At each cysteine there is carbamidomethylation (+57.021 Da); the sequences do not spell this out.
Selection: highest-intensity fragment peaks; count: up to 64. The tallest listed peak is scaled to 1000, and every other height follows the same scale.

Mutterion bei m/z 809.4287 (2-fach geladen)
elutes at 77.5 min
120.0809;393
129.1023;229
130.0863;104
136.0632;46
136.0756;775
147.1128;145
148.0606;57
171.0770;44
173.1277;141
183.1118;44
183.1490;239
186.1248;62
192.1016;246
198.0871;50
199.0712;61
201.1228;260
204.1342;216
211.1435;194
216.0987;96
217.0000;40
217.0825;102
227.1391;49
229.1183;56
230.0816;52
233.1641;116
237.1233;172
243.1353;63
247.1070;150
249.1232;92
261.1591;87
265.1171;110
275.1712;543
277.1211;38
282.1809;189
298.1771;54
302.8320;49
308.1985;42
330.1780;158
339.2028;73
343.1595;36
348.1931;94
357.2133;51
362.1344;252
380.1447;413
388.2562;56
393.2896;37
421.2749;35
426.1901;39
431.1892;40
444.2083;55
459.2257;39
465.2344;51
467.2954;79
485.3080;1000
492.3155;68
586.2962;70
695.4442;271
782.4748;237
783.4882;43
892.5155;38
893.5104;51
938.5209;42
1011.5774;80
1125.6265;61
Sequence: YTDLNTQSPLPIAGK, probability 99%
Modifications: none | Chemical formula: C72H116N18O24 | Monoisotopic mass: 1616.8410 Da | Precursor mass error: +1.1 ppm | Intensity explained: 74% | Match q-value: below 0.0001 | Source protein: Molybdopterin molybdenumtransferase (moeA, B4ESX7) | Residues: 67-81 | Order not fixed by the main ion series: Y1-T2, T6-Q7, P9-L10
Explained peaks:
y(1)-18 129.1023
y(1)-17 130.0863
immonium Y 136.0756
y(1) 147.1128
int(PL-28) 183.1490
y(2)-18 186.1248
int(NT-18) 198.0871
int(TD-18) 199.0712
int(DL-28) 201.1228
y(2) 204.1342
int(PL) 211.1435
int(NT) 216.0987
int(TD) 217.0825
int(DL) 229.1183
a(2) 237.1233
b(2)-18 247.1070
b(2) 265.1171
y(3) 275.1712
int(PIA) 282.1809
int(SPL) 298.1771
int(PLP) 308.1985
int(PIAG) 339.2028
int(DLN) 343.1595
b(3)-18 362.1344
b(3) 380.1447
y(4) 388.2562
int(NTQS) 431.1892
int(TDLN) 444.2083
y(5) 485.3080
int(PLPIA) 492.3155
y(7) 695.4442
y(8) 782.4748
y(9)-17 893.5104
y(10) 1011.5774
y(11) 1125.6265

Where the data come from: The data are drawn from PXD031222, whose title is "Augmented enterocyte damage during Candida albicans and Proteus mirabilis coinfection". The study's record names Candida albicans and Proteus mirabilis HI4320. Sample conditions: strain: HI4320; medium: KBM cell culture medium; treatment: none (unconditioned medium); time: 5 h. Digestion enzyme: trypsin. Data acquired on Q Exactive HF.